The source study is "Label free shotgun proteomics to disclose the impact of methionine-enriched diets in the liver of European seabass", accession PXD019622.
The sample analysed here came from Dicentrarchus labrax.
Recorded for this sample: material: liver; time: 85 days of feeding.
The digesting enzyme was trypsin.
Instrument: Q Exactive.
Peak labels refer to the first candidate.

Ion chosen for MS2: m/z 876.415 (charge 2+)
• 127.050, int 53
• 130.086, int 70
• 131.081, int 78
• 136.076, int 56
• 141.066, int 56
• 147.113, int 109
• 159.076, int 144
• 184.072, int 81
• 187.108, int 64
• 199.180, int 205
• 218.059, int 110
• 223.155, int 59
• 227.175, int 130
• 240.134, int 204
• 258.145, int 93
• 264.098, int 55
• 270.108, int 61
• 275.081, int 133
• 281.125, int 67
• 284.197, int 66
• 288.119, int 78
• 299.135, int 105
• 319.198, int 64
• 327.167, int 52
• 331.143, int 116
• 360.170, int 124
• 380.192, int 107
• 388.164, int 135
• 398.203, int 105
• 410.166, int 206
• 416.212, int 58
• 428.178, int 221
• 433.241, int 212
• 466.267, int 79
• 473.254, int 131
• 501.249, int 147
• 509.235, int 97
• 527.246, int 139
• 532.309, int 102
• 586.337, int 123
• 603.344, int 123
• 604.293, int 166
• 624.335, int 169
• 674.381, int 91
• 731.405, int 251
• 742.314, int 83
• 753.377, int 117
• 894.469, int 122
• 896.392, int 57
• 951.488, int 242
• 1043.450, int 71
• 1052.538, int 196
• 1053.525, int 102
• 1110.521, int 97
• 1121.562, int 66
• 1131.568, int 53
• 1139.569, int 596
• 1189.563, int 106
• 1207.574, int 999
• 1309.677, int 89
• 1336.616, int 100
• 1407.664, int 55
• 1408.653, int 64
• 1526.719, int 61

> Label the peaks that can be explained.
147.113: y1; 466.267: y4; 624.335: y6; 753.377: y7; 1110.521: y11; 1207.574: y12; 604.293: y12^2+; 1336.616: y13; 1407.664: y14; 159.076: b2; 258.145: b3; 416.212: b5; 130.086: y1-NH3; 1189.563: y12-H2O; 141.066: b2-H2O; 240.134: b3-H2O; 327.167: b4-H2O; 398.203: b5-H2O; 131.081: a2; 270.108: internal SAE-H2O; 288.119: internal SAE

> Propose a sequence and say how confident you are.
GTVSAEPGGGWEGTATFK
How sure: almost certain, 99%
Lower-ranked matches: -

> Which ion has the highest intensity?
Peak m/z 1207.574 -> y12: the last 12 residues (PGGGWEGTATFK), charge 1+.

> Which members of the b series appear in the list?
b2, b3 and b5.